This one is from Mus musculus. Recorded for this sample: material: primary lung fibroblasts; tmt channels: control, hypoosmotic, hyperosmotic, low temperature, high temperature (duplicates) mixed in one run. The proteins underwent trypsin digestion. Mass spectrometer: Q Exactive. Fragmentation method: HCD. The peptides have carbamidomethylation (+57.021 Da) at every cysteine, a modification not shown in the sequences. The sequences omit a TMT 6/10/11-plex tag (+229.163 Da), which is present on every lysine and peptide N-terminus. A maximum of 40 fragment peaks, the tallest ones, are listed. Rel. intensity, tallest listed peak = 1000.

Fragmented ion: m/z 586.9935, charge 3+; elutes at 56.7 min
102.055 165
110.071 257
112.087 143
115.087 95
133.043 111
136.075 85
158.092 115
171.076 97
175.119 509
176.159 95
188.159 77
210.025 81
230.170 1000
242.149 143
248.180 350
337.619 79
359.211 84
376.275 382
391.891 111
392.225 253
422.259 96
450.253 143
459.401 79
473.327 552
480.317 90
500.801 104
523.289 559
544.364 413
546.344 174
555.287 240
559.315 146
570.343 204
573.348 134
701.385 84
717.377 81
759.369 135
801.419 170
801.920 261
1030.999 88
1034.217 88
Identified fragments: 102.055 -> E immonium, 112.087 -> R-NH3 immonium, 230.170 -> intact tag, 359.211 -> b1, 376.275 -> y1, 473.327 -> y2, 500.801 -> y6++, 759.369 -> b5
Potential peptides:
1. ESPSEERLEPK	0.90
Mods: only the fixed ones; Formula: C70[13C]8H129N17[15N]2O26; Calculated monoisotopic mass: 1757.9565 Da; Error: +1.2 ppm; Intensity explained: 32%; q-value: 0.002; From protein: Mitotic deacetylase associated SANT domain protein (Mideas, E9Q2I4); Residues: 914-924; Observed mass: 1757.959 Da